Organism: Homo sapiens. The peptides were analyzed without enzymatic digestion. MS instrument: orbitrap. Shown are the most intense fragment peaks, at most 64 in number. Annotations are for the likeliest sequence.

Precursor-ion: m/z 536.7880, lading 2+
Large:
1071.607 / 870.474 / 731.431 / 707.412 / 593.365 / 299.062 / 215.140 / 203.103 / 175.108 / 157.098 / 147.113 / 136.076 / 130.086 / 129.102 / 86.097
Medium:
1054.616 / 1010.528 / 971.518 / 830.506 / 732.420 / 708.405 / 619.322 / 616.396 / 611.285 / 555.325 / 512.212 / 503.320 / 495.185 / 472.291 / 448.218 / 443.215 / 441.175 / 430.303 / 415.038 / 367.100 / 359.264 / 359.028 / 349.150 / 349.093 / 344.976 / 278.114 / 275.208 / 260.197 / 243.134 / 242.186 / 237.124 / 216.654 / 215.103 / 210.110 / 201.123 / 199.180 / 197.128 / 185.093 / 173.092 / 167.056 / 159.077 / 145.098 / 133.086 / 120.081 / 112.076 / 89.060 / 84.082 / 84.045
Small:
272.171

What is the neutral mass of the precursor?
That works out to 1071.561 Da: (m/z − 1.00728) × 2.

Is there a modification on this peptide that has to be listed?
No, none to report.

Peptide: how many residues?
9 residues in total.

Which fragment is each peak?
imm K-NH3 84.082
imm L/I 86.097
y1-H2O 129.102
y1-NH3 130.086
imm Y 136.076
y1 147.113
a2 175.108
b2-H2O 185.093
b2 203.103
y2-H2O 242.186
y2 260.197
internal YN 278.114
internal NYA 349.150
y3 359.264
y4 430.303
internal YNY 441.175
internal NYAV 448.218
internal YNYA 512.212
y5 593.365
y6 707.412
y7 870.474
y8 971.518

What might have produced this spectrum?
{"TTYNYAVLK": "99%"}

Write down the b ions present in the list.
b2.